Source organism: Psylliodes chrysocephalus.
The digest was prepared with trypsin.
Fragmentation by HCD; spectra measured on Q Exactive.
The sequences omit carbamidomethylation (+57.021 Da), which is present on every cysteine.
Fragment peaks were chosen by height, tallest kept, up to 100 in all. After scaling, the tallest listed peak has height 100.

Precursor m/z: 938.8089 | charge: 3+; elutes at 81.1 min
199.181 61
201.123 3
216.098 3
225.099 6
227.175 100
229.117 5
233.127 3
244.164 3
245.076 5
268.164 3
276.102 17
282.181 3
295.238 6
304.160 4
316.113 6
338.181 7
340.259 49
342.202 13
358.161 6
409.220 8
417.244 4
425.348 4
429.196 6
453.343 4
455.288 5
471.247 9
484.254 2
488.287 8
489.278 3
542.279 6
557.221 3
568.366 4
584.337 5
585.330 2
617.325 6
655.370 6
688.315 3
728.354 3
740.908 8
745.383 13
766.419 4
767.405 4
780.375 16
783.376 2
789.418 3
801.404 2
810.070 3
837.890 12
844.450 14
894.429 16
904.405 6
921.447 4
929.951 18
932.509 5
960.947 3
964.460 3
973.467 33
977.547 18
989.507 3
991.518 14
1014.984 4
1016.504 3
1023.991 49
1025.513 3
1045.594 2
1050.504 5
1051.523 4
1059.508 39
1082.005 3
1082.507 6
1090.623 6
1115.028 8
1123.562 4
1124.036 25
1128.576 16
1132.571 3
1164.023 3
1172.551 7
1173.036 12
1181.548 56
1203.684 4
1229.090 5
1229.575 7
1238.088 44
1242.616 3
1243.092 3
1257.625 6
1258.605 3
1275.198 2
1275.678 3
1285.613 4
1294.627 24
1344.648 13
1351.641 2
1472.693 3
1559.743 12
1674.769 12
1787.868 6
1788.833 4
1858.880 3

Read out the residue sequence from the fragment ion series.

Precursor: m/z 938.8089; charge: 3+; neutral mass: 2813.405 Da.

In the y series, reading runs from the C-terminus and begins at water plus a proton (19.018):
y2 304.160: +285.142 = a gap that may be E + R, or V + W (this step gives no order)
y3 417.244: +113.084 = L/I
y4 488.287: +71.043 = A
y5 617.325: +129.038 = E
y6 745.383: +128.058 = Q
y7 844.450: +99.067 = V
y8 991.518: +147.068 = F
y9 1128.576: +137.058 = H
y10 1257.625: +129.049 = E
y11 1344.648: +87.023 = S
y13 1559.743: +215.095 = a gap that may be N + T, or Q + S (this step gives no order)
y14 1674.769: +115.026 = D
y15 1787.868: +113.099 = L/I
From the last y ion up to MH+: 1026.54 = a gap of unknown composition

b fragments, read from the N-terminus, starting with one proton (1.007):
b2 227.175: +226.168 = a gap consistent with L/I + L/I
b3 340.259: +113.084 = L/I
b4 453.343: +113.084 = L/I
b5 568.366: +115.023 = D

The complement of y 1787.868 lies 459.19 from b 568.366: a gap of unknown composition

Partial sequence: [226.168 Da]LLD[459.19 Da]LD[215.095 Da]SEHFVQEAL[285.142 Da]. Each L may be isoleucine.

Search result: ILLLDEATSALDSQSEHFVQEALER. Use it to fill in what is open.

226.168 Da is IL, whose residues add up to 226.168.
459.19 Da is EATSA, whose residues add up to 459.197.
215.095 Da is SQ, whose residues add up to 215.091.
285.142 Da is ER, whose residues add up to 285.144.
Its calculated mass is 2813.408 Da, and the precursor gives 2813.405.

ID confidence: secure, 99%
Peak assignments: 227.18 is b2, 199.18 is a2, 1181.55 is y21^2+, 1023.99 is y18^2+, 340.26 is b3, 1238.09 is y22^2+, 1059.51 is y19^2+, 973.47 is y17^2+, 1124.04 is y20^2+, 1294.63 is y23^2+, 929.95 is y16^2+, 780.38 is y13^2+, 894.43 is y15^2+, 1128.58 is y9, 844.45 is y7, 991.52 is y8, 1344.65 is y11, 745.38 is y6, 342.20 is internal-LLD, 1173.04 is y21-NH3^2+, 837.89 is y14^2+, 1674.77 is y14, 1559.74 is y13, 471.25 is internal-LLDE, 488.29 is y4, 1115.03 is y20-H2O^2+, 1229.58 is y22-NH3^2+, 1172.55 is y21-H2O^2+, 358.16 is internal-LDE, 316.11 is internal-DEA, 1787.87 is y15, 1257.63 is y10, 617.33 is y5, 429.20 is internal-LDEA, 455.29 is internal-LLLD, 245.08 is internal-DE, 1229.09 is y22-H2O^2+, 229.12 is internal-LD, 1050.50 is y19-H2O^2+, 304.16 is y2, 1285.61 is y23-H2O^2+, 1014.98 is y18-H2O^2+, 921.45 is y16-NH3^2+, 453.34 is b4, 425.35 is a4, 568.37 is b5, 417.24 is y3, 1858.88 is y16, 964.46 is y17-H2O^2+, 201.12 is internal-LD-CO, 728.35 is y6-NH3, 216.10 is internal-SQ